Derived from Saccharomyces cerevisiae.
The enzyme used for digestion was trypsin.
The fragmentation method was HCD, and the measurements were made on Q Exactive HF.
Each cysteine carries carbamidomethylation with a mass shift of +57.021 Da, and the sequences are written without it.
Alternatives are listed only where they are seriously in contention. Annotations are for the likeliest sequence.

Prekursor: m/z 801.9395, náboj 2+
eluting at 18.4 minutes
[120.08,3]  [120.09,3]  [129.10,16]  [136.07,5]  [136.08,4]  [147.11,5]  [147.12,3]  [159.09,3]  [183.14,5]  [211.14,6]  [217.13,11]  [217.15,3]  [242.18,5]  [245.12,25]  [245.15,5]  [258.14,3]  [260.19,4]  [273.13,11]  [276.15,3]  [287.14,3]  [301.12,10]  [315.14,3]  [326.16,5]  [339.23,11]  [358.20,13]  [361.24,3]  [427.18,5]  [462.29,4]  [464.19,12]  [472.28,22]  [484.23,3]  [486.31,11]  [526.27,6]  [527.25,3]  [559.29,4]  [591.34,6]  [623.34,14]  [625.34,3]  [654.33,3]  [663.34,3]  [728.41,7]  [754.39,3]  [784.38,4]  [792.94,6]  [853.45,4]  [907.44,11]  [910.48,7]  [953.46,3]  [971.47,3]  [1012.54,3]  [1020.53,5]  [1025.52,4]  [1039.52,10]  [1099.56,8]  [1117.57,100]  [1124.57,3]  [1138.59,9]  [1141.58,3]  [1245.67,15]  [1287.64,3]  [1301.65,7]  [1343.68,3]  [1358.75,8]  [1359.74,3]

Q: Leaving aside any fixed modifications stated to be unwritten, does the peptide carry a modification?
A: None to report.

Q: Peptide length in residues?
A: It has 14 residues.

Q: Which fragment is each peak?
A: {"y4": 462.29, "y5": 591.34, "y8": 907.44, "y9": 1020.53, "y10": 1117.57, "y10++": 559.29, "y11": 1245.67, "y11++": 623.34, "y12": 1358.75, "y13++": 728.41, "b4": 486.31, "b9": 1012.54, "b10": 1141.58, "b12": 1343.68, "y10-H2O": 1099.56, "b10-NH3": 1124.57, "b12-H2O++": 663.34, "p-H2O++": 792.94}

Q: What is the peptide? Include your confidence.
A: FPIKPISNDETTLK (99%)

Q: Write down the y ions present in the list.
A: y4, y5, y8, y9, y10, y11, y12 and y13.